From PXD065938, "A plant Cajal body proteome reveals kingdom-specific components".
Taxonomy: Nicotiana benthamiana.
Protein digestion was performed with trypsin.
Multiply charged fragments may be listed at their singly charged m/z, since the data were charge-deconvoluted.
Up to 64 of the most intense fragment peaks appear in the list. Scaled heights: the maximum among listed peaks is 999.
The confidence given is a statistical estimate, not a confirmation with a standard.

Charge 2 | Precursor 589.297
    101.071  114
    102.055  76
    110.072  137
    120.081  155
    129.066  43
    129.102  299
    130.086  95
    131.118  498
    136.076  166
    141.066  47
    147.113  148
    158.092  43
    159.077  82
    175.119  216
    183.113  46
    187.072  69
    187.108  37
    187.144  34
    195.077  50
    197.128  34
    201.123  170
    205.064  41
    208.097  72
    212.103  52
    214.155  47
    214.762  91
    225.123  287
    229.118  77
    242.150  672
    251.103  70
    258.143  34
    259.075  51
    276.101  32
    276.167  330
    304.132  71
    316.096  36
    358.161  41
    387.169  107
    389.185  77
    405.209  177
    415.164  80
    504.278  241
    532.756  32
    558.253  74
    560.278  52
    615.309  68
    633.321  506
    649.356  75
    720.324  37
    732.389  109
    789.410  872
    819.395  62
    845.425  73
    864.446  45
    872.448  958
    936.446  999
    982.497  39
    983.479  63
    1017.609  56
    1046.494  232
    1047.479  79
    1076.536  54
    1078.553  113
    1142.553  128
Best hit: LQM[Oxidation]GVEVETR
Conf.: 99%
Also possible: none
Modified residues: oxidation on M3
Elemental formula: C48H84N14O18S
Monoisotopic mass: 1176.5809 Da
Matched intensity: 66%
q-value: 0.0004
Precursor neutral mass: 1176.579 Da
Order not fixed by the main ion series: none
Peaks accounted for: 936.446 is y8, 872.448 is y8-CH4SO, 789.410 is y7, 242.150 is b2, 633.321 is y5, 276.167 is y2, 225.123 is b2-NH3, 504.278 is y4, 1046.494 is y9-H2O, 175.119 is y1, 405.209 is y3, 201.123 is internal VE-CO, 101.071 is imm. Q, 732.389 is y6, 1047.479 is y9-NH3, 389.185 is b3, 229.118 is internal VE, 102.055 is imm. E, 304.132 is internal M[Oxidation]GV, 615.309 is y5-H2O, 214.155 is a2, 158.092 is y1-NH3, 358.161 is internal EVE, 205.064 is internal M[Oxidation]G, 532.756 is y9^2+, 276.101 is internal QM[Oxidation]